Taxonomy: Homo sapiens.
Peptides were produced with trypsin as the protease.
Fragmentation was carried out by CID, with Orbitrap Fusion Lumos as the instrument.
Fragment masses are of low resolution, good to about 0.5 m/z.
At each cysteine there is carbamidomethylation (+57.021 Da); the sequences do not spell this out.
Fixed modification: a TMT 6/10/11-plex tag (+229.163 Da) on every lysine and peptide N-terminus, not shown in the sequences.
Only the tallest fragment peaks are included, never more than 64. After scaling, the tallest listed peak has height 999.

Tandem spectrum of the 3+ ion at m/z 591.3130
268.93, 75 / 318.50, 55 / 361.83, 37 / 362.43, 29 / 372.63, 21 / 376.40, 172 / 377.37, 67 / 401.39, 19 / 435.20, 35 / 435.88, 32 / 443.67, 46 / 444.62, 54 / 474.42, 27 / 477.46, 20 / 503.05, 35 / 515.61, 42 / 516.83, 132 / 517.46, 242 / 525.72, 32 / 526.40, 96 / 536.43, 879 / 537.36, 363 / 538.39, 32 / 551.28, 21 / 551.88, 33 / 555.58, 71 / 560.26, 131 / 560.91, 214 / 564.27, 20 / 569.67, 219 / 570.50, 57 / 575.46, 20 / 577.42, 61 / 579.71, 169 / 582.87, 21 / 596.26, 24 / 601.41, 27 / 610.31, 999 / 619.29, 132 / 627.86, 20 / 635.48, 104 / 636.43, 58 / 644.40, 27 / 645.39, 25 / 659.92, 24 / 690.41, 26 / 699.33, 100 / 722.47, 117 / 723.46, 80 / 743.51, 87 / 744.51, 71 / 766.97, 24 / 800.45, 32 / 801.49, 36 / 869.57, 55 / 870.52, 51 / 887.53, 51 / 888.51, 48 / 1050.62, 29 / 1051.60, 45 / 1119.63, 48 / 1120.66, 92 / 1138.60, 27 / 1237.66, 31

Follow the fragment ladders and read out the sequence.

Taking the precursor at m/z 591.3130 with its charge of 3+, we get a neutral mass of 1770.917 Da.

y ions read from the C-terminal end; the starting point is water plus a proton (19.018):
y1 376.40: +357.38 = K(+229.16)
y2 536.43: +160.03 = C(+57.02)
y3 635.48: +99.05 = V
y4 722.47: +86.99 = S
The gap from the last y ion to the whole peptide (MH+) is 1049.45, which corresponds to an open gap

b-ion ladder, read starting at the N-terminus, from a single proton (1.007):
b2 474.42: +473.41 = perhaps D + E, or F + P, or L/I + M, or M(+15.99) + P, after taking off the terminal +229.16 (order unknown)
b4 644.40: +169.98 = perhaps A + V, or G + L/I (order unknown)
b5 743.51: +99.11 = V
b6 800.45: +56.94 = G
b7 887.53: +87.08 = S
b8 1050.62: +163.09 = Y

Reading, N- to C-terminus: (473.41 Da)(169.98 Da)VGSYSVCK (unresolved stretches are given as masses).

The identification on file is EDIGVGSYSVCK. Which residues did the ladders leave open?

(+229.16)-ED weighs 473.232, for the gap of 473.41.
IG weighs 170.106, for the gap of 169.98.
Peptide mass: 1770.923 Da (calculated).

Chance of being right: 99%
Labelled peaks:
- 376.40: y1
- 536.43: y2
- 635.48: y3
- 722.47: y4
- 361.83: y4++
- 474.42: b2
- 644.40: b4
- 743.51: b5
- 800.45: b6
- 887.53: b7
- 1050.62: b8
- 569.67: b9++
- 619.29: b10++
- 869.57: b7-H2O
- 516.83: b8-H2O++
- 1119.63: b9-H2O
- 560.26: b9-H2O++
- 610.31: b10-H2O++
- 537.36: y2 isotope